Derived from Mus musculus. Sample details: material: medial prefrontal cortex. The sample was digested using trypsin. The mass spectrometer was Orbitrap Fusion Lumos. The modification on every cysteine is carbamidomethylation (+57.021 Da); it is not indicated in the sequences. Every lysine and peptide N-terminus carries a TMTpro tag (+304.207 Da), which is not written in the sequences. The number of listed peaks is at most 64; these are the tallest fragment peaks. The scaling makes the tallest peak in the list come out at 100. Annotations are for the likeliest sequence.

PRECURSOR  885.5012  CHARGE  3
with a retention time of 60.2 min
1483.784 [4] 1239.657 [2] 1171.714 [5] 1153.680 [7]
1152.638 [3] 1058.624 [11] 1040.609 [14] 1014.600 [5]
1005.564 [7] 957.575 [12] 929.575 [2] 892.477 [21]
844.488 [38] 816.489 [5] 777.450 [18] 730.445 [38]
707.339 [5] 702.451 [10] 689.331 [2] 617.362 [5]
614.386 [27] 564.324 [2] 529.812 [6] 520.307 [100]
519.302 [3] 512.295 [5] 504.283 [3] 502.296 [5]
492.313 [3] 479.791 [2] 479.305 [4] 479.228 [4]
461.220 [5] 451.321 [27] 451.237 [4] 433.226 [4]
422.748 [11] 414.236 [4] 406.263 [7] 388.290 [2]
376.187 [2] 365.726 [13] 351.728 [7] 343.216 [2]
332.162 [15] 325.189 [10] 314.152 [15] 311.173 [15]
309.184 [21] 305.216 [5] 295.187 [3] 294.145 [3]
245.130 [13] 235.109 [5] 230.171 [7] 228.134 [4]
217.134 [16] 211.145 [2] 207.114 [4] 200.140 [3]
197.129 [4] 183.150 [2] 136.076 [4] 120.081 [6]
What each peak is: 451.321 is y(1) +K, 614.386 is y(2) +Y, 777.450 is y(3) +Y, 892.477 is y(4) +D, 1005.564 is y(5) +I, 1152.638 is y(6) +F, 1239.657 is y(7) +S, 1483.784 is y(9) +PF, 406.263 is b(1) +T, 520.307 is b(2) +N, 617.362 is b(3) +P, 730.445 is b(4) +L, 844.488 is b(5) +N, 957.575 is b(6) +I, 1058.624 is b(7) +T, 1171.714 is b(8) +L, 502.296 is b(2)-H2O, 1040.609 is b(7)-H2O, 492.313 is a(2), 702.451 is a(4), 816.489 is a(5), 929.575 is a(6), 183.150 is internal PL-CO, 200.140 is internal LN-CO, 207.114 is internal FS-CO, 211.145 is internal PL, 217.134 is internal PF-CO, 228.134 is internal LN, 235.109 is internal FS, 245.130 is internal PF, 314.152 is internal PFS-H2O, 325.189 is internal NPL, 332.162 is internal PFS, 376.187 is internal FID, 479.228 is internal PFSF, 707.339 is internal PFSFID, 120.081 is imm. F, 136.076 is imm. Y, 305.216 is tag ion
Suggested sequence: TNPLNITLPFSFIDYYK (very high)
PTMs: only the fixed ones
Theoretical neutral mass: 2653.4653 Da
Mass error: +6.2 ppm
Explained intensity: 77%
Bond coverage: 15 of 16
Neutral mass: 2653.482 Da